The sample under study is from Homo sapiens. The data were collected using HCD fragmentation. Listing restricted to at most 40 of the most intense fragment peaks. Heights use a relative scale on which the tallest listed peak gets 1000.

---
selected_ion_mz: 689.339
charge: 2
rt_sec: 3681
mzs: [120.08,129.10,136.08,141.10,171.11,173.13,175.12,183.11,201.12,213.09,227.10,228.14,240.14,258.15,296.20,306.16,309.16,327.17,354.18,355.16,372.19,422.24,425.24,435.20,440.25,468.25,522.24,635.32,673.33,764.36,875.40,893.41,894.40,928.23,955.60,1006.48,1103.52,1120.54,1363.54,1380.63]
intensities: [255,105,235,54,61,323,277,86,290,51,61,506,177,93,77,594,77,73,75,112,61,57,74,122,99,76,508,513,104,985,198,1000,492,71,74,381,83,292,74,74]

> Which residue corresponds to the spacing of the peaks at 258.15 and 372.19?
The gap is 114.04, which matches asparagine (N), residue mass 114.04.

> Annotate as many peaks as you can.
173.13: SL-28 internal
175.12: y1
183.11: SL-18 internal
201.12: SL internal
228.14: LN internal
240.14: b3-18
258.15: b3
306.16: y2
354.18: b4-18
355.16: b4-17
372.19: b4
435.20: y3
468.25: b5-17
522.24: y4
635.32: y5
764.36: y6
875.40: y7-18
893.41: y7
1006.48: y8
1103.52: y9-17
1120.54: y9

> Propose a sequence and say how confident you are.
GSLNLEELSEMR (near certain, 99%)

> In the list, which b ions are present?
b3 and b4.